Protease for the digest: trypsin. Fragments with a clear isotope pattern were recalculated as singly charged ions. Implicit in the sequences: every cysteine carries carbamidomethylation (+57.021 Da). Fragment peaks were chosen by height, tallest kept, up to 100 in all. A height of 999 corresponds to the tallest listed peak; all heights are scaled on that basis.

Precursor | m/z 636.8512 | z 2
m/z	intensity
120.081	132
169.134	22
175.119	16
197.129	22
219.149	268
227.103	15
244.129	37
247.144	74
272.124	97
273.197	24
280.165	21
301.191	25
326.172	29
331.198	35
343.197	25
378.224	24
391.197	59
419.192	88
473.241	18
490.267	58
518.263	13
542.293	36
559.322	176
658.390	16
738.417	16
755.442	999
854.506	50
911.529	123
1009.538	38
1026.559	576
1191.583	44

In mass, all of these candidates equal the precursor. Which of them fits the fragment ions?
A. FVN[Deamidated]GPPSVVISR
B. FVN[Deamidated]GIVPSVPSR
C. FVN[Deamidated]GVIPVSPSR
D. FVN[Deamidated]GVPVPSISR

Candidate D, FVN[Deamidated]GVPVPSISR.

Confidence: secure
Ions assigned: 175.119 = y1, 559.322 = y5, 658.390 = y6, 755.442 = y7, 378.224 = y7 2+, 854.506 = y8, 911.529 = y9, 1026.559 = y10, 247.144 = b2, 419.192 = b4, 518.263 = b5, 542.293 = y5-NH3, 738.417 = y7-NH3, 1009.538 = y10-NH3, 219.149 = a2, 391.197 = a4, 490.267 = a5, 169.134 = int VP-CO, 197.129 = int VP, 272.124 = int VN[Deamidated]G, 120.081 = imm. F